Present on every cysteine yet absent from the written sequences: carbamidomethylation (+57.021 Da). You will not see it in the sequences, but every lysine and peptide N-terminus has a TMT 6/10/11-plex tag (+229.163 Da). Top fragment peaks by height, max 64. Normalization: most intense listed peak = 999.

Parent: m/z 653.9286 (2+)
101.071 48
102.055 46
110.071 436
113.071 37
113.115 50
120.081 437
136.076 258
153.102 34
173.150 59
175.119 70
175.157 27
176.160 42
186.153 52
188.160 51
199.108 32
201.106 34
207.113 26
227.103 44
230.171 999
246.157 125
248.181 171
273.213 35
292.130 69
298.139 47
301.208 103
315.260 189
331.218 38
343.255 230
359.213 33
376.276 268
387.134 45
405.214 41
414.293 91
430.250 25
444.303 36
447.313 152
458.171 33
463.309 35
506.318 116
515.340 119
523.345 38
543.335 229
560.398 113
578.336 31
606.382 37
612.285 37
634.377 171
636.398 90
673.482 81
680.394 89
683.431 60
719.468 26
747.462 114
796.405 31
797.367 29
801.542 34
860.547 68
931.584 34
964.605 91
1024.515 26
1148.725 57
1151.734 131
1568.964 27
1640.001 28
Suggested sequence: IYQLLAK
Probability correct: 0.99
Chemical formula: C57[13C]8H109N11[15N]2O14; Calculated mass: 1305.8426 Da; Source protein: Condensin complex subunit 1 (NCAPD2, Q15021); Location: 520-526; Protein's organism: Homo sapiens; Observed mass: 1305.843 Da
Annotated peaks: [(101.07, "imm. Q"), (136.08, "imm. Y"), (230.17, "cleaved tag"), (315.26, "a1"), (343.26, "b1"), (376.28, "y1"), (405.21, "int(YQL)"), (447.31, "y2"), (506.32, "b2"), (560.40, "y3"), (606.38, "a3"), (634.38, "b3"), (673.48, "y4"), (719.47, "a4"), (747.46, "b4"), (801.54, "y5"), (860.55, "b5"), (931.58, "b6"), (964.61, "y6")]

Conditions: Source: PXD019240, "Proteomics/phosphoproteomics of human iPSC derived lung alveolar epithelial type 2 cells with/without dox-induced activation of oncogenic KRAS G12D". The sample is from Homo sapiens. Sample details: strain: iPSC line with NKX2-1 GFP and SFTPC tdTomato reporters; material: iPSC-derived alveolar epithelial type 2 cells; genotype: doxycycline-inducible KRAS G12D in AAVS1; extract: whole proteome; tmt mix: doxycycline vs vehicle. Protein cleavage by trypsin. Measured on Q Exactive HF-X. Note that fragments of known charge are reported as if singly charged.